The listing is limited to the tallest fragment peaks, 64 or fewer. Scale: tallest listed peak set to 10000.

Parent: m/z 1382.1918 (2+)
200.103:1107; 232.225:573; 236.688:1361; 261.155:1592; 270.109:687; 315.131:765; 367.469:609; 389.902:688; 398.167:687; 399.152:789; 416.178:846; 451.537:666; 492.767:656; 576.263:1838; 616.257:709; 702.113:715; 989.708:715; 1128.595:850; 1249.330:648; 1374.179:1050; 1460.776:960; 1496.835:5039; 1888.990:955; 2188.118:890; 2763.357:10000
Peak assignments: {"b2": 200.103, "y2": 261.155, "b3": 315.131, "b4-H2O": 398.167, "b4-NH3": 399.152, "b4": 416.178, "y5": 576.263, "b6": 616.257, "y11": 1128.595, "y14": 1496.835, "b20": 2188.118}
Peptide: AQDTAELFFEDVRLPASALLGEENK [fairly high, 90%]
Elemental formula: C122H191N31O42; Calculated monoisotopic mass: 2762.3763 Da; Mass error: -2.6 ppm; Intensity explained: 43%; Cleavages seen: 8 of 24; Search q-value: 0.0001; Source protein: Long-chain specific acyl-CoA dehydrogenase, mitochondrial (Acadl, P15650); Location: 255-279; Neutral mass: 2762.369 Da; Residues whose order the peaks leave open: A1-Q2, A5-E6, L7-D11, V12-L14, P15-L20, G21-E23, N24-K25

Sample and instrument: The sample was obtained from Rattus norvegicus. Protein digestion was performed with trypsin. Instrument used: Q Exactive.